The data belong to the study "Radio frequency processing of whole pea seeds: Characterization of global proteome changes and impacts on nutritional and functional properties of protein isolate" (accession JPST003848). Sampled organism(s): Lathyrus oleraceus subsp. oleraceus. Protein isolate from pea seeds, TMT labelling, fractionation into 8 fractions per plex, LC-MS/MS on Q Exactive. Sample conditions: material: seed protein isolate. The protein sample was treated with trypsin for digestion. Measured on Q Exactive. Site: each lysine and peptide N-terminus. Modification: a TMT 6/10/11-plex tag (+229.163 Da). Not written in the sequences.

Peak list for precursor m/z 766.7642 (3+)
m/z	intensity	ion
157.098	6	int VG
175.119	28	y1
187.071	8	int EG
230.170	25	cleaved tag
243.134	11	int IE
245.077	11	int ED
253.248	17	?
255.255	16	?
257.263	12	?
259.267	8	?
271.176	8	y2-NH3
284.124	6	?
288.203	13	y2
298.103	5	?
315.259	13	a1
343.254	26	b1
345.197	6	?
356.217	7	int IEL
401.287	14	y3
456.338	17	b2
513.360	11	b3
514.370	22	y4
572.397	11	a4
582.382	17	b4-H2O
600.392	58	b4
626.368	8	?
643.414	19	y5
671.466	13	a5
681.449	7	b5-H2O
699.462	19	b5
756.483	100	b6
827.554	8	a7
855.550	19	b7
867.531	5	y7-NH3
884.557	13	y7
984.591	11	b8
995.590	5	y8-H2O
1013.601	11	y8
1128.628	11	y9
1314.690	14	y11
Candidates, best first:
1) ILGSVGVEGEDEQIELLLR (prob. 0.99)
Modified residues: only the fixed ones | Monoisotopic mass: 2297.2681 Da | Error: +1.1 ppm | Intensity explained: 88% | From protein: 60S acidic ribosomal protein P2 (KIW84_045070, A0A9D4XJT2) | Position in protein: 26-44